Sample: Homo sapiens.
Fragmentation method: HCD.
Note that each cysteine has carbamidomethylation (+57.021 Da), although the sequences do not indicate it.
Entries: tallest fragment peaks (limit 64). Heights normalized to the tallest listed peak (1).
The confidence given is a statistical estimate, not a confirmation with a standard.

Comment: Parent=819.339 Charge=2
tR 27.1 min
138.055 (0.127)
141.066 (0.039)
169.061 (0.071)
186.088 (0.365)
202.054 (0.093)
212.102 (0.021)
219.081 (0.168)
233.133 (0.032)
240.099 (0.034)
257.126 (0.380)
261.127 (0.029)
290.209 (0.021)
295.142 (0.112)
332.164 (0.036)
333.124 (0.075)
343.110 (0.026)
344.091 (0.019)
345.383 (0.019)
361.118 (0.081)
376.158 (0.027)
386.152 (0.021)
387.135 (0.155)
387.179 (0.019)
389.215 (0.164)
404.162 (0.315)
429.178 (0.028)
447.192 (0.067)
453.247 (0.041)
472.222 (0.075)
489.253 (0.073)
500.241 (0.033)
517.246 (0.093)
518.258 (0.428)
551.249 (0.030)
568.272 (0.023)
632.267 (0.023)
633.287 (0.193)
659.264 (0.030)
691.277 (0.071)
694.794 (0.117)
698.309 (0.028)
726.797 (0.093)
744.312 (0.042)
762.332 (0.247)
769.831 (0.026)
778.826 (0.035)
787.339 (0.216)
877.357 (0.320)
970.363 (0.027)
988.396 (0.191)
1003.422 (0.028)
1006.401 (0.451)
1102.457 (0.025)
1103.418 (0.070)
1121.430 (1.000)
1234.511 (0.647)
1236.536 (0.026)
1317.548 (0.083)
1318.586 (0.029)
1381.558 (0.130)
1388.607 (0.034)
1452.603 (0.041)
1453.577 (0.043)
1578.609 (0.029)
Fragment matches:
389.215	y3 +RVD
518.258	y4 +E
633.287	y5 +D
762.332	y6 +E
877.357	y7 +D
1006.401	y8 +E
1121.430	y9 +D
1234.511	y10 +L
1381.558	y11 +M[+15.9949]
691.277	y11^2+
726.797	y12^2+ +A
186.088	b2 +AN
257.126	b3 +A
404.162	b4 +M[+15.9949]
517.246	b5 +L
988.396	y8-H2O
1103.418	y9-H2O
1317.548	y11-CH4SO
694.794	y12-CH4SO^2+
169.061	b2-NH3
240.099	b3-NH3
386.152	b4-H2O
387.135	b4-NH3
453.247	b5-CH4SO
568.272	b6-CH4SO
489.253	a5
787.339	p-CH4SO^2+
219.081	AM[+15.9949] internal
233.133	M[+15.9949]L-CO internal
261.127	M[+15.9949]L internal
332.164	AM[+15.9949]L internal
333.124	NAM[+15.9949] internal
376.158	M[+15.9949]LD internal
447.192	AM[+15.9949]LD internal
Candidate: ANAM[+15.9949]LDEDEDERVD (99%)
Mods: oxidation on M4
Molecular formula: C63H100N18O31S
Bond coverage: 10 of 13
Protein: Ubiquitin-associated domain-containing protein 1 (UBAC1, Q9BSL1)
Location: 180-193
Species: Homo sapiens
Observed mass: 1636.663 Da